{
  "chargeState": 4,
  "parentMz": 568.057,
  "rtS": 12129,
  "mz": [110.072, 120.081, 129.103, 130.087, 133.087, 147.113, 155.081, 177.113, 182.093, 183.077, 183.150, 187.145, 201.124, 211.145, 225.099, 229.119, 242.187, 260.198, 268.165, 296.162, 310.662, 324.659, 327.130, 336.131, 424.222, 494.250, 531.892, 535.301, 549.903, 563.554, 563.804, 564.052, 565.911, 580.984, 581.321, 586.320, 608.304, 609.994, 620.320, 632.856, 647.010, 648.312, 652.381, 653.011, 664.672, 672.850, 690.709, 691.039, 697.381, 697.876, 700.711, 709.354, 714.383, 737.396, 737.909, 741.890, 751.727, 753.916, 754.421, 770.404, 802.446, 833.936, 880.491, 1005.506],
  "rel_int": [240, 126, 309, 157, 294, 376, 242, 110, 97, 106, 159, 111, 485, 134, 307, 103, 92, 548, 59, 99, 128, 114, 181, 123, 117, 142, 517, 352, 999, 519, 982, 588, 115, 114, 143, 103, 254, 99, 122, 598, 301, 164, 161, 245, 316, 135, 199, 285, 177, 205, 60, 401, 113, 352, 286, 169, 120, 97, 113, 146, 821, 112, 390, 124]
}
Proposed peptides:
  QALESHPLEPGRALPSPNDLK, almost certain
Monoisotopic mass: 2268.1862 Da
Bonds covered: 13 of 20
Protein match: 1-phosphatidylinositol 4,5-bisphosphate phosphodiesterase beta-4 (PLCB4, Q15147)
Position in protein: 435-455
Species: Homo sapiens
Neutral mass: 2268.199 Da
Order taken from the database: P10-L14, P15-S16, P17-D19
Fragment ions:
m/z 147.11: y1
m/z 260.20: y2
m/z 586.32: y5
m/z 770.40: y7
m/z 632.86: y12 2+
m/z 697.38: y13 2+
m/z 753.92: y14 2+
m/z 802.45: y15 2+
m/z 535.30: y15 3+
m/z 580.98: y16 3+
m/z 609.99: y17 3+
m/z 653.01: y18 3+
m/z 690.71: y19 3+
m/z 714.38: y20 3+
m/z 1005.51: b9
m/z 129.10: y1-H2O
m/z 130.09: y1-NH3
m/z 242.19: y2-H2O
m/z 182.09: b2-H2O
m/z 183.08: b2-NH3
m/z 296.16: b3-NH3
m/z 424.22: b4-H2O
m/z 648.31: b6-H2O
m/z 324.66: b6-H2O 2+
m/z 494.25: b9-H2O 2+
m/z 741.89: b14-NH3 2+
m/z 833.94: b16-NH3 2+
m/z 563.55: parent-H2O 4+
m/z 563.80: parent-NH3 4+
m/z 155.08: int PG
m/z 183.15: int PL-CO
m/z 201.12: int DL-CO
m/z 211.15: int PL
m/z 225.10: int SH
m/z 229.12: int DL
m/z 327.13: int PND
m/z 110.07: Imm-H
m/z 564.05: parent-NH3 4+ iso1
m/z 581.32: y16 3+ iso1
m/z 691.04: y19 3+ iso1
m/z 697.88: y13 2+ iso1
m/z 754.42: y14 2+ iso1

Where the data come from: The sample was sourced from Homo sapiens. Conditions of this sample: material: colorectal tissue, microdissected cells (FFPE); clinical group: adenoma. Peptides were produced with trypsin as the protease. Fragmented using HCD.